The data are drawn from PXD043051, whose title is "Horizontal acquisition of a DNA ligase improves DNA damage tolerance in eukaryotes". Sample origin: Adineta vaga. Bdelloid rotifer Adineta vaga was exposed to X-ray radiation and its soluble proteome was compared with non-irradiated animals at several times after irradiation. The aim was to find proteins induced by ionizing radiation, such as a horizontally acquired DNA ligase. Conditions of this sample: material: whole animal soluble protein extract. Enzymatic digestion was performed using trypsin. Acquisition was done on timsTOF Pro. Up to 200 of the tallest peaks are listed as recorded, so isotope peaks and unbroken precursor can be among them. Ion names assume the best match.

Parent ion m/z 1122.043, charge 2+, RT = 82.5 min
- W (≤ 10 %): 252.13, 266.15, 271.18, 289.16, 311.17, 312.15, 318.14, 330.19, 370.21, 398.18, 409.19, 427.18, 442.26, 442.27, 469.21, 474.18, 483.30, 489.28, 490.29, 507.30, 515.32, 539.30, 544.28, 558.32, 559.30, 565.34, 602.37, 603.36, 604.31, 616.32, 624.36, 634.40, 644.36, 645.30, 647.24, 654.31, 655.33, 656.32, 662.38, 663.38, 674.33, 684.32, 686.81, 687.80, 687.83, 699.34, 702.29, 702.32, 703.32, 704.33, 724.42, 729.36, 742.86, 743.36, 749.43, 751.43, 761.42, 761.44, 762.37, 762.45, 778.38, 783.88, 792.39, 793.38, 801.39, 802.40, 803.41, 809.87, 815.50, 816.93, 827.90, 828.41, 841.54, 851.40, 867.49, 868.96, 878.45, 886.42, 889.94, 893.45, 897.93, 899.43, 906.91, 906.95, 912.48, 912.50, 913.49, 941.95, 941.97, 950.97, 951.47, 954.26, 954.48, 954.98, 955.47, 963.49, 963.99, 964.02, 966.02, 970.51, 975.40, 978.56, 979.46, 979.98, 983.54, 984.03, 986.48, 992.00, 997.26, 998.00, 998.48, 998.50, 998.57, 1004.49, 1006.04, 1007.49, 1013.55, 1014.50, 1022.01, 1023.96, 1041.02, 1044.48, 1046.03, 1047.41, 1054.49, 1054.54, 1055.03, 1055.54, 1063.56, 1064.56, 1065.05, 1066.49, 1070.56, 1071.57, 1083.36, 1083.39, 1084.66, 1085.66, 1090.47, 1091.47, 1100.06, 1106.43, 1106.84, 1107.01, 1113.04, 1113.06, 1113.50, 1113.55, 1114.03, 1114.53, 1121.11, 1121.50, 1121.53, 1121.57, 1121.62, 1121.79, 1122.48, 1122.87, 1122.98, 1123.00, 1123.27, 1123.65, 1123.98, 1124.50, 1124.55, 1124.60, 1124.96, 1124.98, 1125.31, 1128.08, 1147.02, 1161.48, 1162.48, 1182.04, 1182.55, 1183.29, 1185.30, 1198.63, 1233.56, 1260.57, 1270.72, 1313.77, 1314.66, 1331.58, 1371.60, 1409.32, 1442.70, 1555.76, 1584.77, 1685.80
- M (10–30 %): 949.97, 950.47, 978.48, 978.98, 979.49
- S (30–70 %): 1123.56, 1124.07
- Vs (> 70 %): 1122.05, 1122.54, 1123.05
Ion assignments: 252.13 int GPP, 289.16 y2, 489.28 y4, 602.37 y5, 674.33 a6, 684.32 b6-H2O, 702.32 b6, 703.32 b6+i, 749.43 y6, 762.37 y13-H2O(2+), 801.39 b7, 802.40 b7+i, 912.50 y7, 949.97 y16(2+), 950.47 y16(2+)+i, 950.97 y16(2+)+2i, 951.47 y16(2+)+3i, 978.48 y17(2+), 978.98 y17(2+)+i, 979.49 y17(2+)+2i, 979.98 y17(2+)+3i, 983.54 y8, 1070.56 y9, 1113.06 precursor-H2O(2+), 1113.55 precursor-NH3(2+), 1122.05 precursor(2+), 1122.54 precursor(2+)+i, 1198.63 y10, 1260.57 b11, 1331.58 b12, 1442.70 y12
Ranking:
1. TWGPPYVEDQSAYFLSINR 99%
Explained intensity: 41%; Order taken from the database: T1-W2, P4-Y6, E8-D9, S16-I17, N18-R19